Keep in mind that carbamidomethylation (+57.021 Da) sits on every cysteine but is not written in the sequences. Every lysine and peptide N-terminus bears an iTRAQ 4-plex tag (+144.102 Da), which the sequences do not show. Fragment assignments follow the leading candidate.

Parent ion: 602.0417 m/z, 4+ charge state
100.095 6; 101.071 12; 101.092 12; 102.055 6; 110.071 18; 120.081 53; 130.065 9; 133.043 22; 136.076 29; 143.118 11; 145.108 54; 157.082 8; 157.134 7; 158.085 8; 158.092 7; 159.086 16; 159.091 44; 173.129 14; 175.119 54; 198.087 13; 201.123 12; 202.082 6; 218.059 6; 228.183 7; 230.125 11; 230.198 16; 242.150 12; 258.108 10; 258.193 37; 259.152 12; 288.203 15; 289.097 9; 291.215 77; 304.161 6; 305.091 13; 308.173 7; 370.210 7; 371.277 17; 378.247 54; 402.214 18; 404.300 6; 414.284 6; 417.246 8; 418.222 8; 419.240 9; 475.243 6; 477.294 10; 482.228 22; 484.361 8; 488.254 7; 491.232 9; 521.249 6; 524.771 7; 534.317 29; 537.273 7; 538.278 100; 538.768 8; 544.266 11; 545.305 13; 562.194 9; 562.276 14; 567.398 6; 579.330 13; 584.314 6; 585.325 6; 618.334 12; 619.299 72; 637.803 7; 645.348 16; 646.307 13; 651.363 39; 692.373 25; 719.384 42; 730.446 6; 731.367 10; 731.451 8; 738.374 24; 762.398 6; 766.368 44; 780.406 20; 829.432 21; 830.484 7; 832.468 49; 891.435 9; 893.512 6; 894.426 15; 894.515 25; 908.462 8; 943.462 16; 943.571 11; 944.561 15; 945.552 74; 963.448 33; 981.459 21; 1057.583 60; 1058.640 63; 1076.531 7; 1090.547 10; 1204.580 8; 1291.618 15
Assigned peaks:
Imm-Q 101.07
Imm-E 102.06
Imm-F 120.08
Imm-C(cam) 133.04
intact tag 145.11
int(GSG) 202.08
a1 230.20
b1 258.19
y1 291.22
int(CGS) 305.09
y2 378.25
b2 418.22
b3 475.24
y3-NH3 521.25
y3 538.28
b4-H2O 544.27
b4 562.28
b5 619.30
y4 651.36
a6 738.37
y5-H2O 762.40
b6 766.37
y5 780.41
y6-NH3 891.44
b7 894.43
y6 908.46
b8-H2O 963.45
b8 981.46
b9-H2O 1076.53
Candidates, best first: {"LCGSGFQSIVSGCQEICSK": "firm, 99%"}
Mods: only the fixed ones
Monoisotopic mass: 2404.1429 Da
From protein: 3-ketoacyl-CoA thiolase, mitochondrial (Acaa2, Q8BWT1)
Position in protein: 91-109
Observed mass: 2404.138 Da

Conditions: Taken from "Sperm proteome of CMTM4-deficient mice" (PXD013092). The sample under study is from Mus musculus. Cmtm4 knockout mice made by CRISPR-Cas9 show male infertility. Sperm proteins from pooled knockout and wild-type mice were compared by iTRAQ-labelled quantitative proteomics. Sample details: material: sperm; itraq mix: Cmtm4 knockout and wild type. Proteins were digested with trypsin. Instrument used: Q Exactive.